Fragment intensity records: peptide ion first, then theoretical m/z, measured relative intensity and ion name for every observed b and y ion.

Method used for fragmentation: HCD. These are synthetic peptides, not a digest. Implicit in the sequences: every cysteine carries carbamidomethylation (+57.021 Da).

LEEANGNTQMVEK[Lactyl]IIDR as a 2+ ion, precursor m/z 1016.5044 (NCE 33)
175.119; I=97 y1
243.134; I=100 b2
290.146; I=34 y2
372.177; I=34 b3
403.230; I=63 y3
443.214; I=9 b4
516.314; I=56 y4
614.278; I=11 b6
716.430; I=65 y5
845.473; I=80 y6
944.541; I=97 y7
1075.582; I=80 y8
1203.640; I=57 y9
1304.688; I=64 y10
1418.731; I=20 y11
1475.752; I=76 y12
1589.795; I=41 y13
1660.832; I=10 y14

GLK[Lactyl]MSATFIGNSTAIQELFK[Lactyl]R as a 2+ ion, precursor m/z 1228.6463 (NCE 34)
171.113; I=11 b2
175.119; I=53 y1
371.229; I=70 b3
375.235; I=12 y2
502.269; I=8 b4
522.303; I=12 y3
635.388; I=18 y4
892.489; I=26 y6
1005.573; I=13 y7
1076.610; I=11 y8
1177.658; I=14 y9
1264.690; I=16 y10
1378.733; I=16 y11
1435.754; I=100 y12
1548.838; I=41 y13
1695.906; I=28 y14
1796.954; I=15 y15
1955.023; I=12 y17

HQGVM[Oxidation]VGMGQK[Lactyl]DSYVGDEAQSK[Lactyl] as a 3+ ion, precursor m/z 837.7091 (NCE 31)
110.071; I=79 y1 2+
266.125; I=26 b2
285.129; I=17 b5 2+
334.663; I=14 b6 2+
363.174; I=6 b7 2+
422.215; I=19 b4
453.214; I=2 y8 2+
505.262; I=9 y4
521.234; I=3 b10 2+
569.250; I=66 b5
578.262; I=1 y10 2+
621.292; I=7 b11 2+
634.304; I=35 y5
668.318; I=83 b6
725.340; I=36 b7
749.331; I=32 y6
806.353; I=100 y7
828.373; I=9 y14 2+
856.380; I=16 b8
905.421; I=65 y8
913.402; I=10 b9
1041.460; I=15 b10
1068.484; I=4 y9
1123.501; I=3 y20 2+
1155.516; I=8 y10
1241.577; I=18 b11
1270.543; I=10 y11
1470.659; I=4 y12

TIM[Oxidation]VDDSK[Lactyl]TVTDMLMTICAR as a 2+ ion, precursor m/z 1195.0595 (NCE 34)
175.119; I=100 y1
215.139; I=22 b2
246.156; I=19 y2
362.174; I=19 b3
1211.558; I=16 y10
1279.609; I=14 b11

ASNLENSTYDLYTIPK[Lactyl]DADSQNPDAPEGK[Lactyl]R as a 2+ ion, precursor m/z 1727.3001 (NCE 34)
175.119; I=13 y1
432.257; I=22 y3
658.352; I=42 y5
729.389; I=100 y6
941.469; I=29 y8
1095.459; I=12 b10
1270.602; I=26 y11
1456.666; I=11 y13
1868.862; I=31 y16